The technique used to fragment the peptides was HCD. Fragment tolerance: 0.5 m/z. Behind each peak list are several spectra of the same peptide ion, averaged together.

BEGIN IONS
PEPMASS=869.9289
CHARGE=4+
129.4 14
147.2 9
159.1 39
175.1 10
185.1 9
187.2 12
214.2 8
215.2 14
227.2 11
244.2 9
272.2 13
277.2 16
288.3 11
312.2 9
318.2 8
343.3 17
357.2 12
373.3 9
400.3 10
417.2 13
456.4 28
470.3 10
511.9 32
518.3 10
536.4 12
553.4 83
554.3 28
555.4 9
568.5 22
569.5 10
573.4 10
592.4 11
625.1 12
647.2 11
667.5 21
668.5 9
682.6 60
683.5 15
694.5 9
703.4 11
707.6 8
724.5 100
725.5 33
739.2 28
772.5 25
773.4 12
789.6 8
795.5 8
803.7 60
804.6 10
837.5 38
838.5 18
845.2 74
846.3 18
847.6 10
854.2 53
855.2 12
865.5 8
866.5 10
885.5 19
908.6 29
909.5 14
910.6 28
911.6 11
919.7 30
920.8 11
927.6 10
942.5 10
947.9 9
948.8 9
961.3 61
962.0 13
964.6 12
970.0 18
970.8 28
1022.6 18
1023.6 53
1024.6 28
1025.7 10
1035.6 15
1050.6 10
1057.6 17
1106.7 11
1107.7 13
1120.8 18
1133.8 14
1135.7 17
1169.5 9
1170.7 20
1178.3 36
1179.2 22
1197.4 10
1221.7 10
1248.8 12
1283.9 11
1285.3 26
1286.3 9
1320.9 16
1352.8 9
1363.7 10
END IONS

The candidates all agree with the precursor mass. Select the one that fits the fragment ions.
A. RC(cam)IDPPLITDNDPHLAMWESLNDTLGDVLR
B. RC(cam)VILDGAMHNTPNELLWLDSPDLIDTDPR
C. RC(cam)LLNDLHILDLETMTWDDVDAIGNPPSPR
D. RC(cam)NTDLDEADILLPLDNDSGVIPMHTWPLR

Answer: C

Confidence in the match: confident, 99%
Peaks accounted for:
  159.1 Imm-W
  175.1 y1
  272.2 y2
  277.2 y5^2
  456.4 y4
  511.9 b8^2
  536.4 y5-17
  553.4 y5
  554.3 y5 M+1
  568.5 b9^2
  625.1 b10^2
  667.5 y6
  668.5 y6 M+1
  682.6 b11^2
  724.5 y7
  725.5 y7 M+1
  739.2 b12^2
  772.5 b6
  773.4 b6 M+1
  803.7 b13^2
  837.5 y8
  838.5 y8 M+1
  854.2 b14^2
  885.5 b7
  908.6 y9
  909.5 y9 M+1
  910.6 b15-18^2
  919.7 b15^2
  961.3 b16-18^2
  1022.6 b8
  1023.6 y10
  1024.6 y10 M+1
  1057.6 y19^2
  1107.7 a9 or y29^3
  1120.8 b18^2
  1135.7 b9
  1178.3 b19^2
  1248.8 b10
  1285.3 b21^2
  1320.9 b22^2
  1352.8 y13
  1363.7 b11